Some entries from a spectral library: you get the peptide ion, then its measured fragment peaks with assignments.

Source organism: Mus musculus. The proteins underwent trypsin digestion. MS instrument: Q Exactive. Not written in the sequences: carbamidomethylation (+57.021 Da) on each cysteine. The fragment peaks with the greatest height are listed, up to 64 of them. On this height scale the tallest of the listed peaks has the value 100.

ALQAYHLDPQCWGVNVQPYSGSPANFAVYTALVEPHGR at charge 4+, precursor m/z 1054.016
m=101.071 i=25 Q immonium
m=110.071 i=15 H immonium
m=120.080 i=29 F immonium
m=126.055 i=19
m=129.102 i=21
m=130.065 i=24
m=136.075 i=48 Y immonium
m=138.055 i=33
m=159.091 i=46 W immonium
m=168.064 i=14
m=169.097 i=14 int(PA)
m=175.118 i=19 y1
m=186.075 i=14
m=186.123 i=23 int(VN-CO)
m=204.086 i=26
m=214.117 i=27 int(VN)
m=215.138 i=17
m=226.117 i=12 int(PQ)
m=232.139 i=14 y2
m=233.128 i=28 int(PY-CO)
m=260.104 i=8
m=261.123 i=14 int(PY)
m=271.139 i=12 int(GVN)
m=272.172 i=8
m=274.091 i=21
m=283.139 i=13 int(PAN)
m=313.186 i=18 b3
m=342.176 i=14 int(NVQ)
m=370.208 i=8 int(GVNV)
m=386.148 i=13 int(PQC)
m=457.222 i=8
m=466.251 i=100 y4
m=492.205 i=8 int(PYSGS)
m=584.315 i=46
m=595.293 i=51 y5
m=684.335 i=18 b6
m=694.361 i=32 y6
m=725.346 i=15
m=728.328 i=13
m=770.852 i=18 b13++
m=771.349 i=21 b13++ isotope
m=807.446 i=33 y7
m=871.449 i=14 y16++
m=878.479 i=38 y8
m=879.470 i=14
m=912.453 i=72 b8
m=926.942 i=25 b16++
m=979.526 i=41 y9
m=992.444 i=8
m=1108.541 i=16 y21-NH3++
m=1117.057 i=63 y21++
m=1117.555 i=95 y21++ isotope
m=1137.563 i=24 b10
m=1139.546 i=8 y31+++
m=1142.589 i=60 y10
m=1172.567 i=32 y22-NH3++
m=1241.657 i=30 y11
m=1297.610 i=22 b11
m=1312.700 i=29 y12
m=1376.672 i=12
m=1459.734 i=13
m=1483.669 i=16 b12
m=1640.722 i=15
m=1741.867 i=17
Confidence in the match: 99%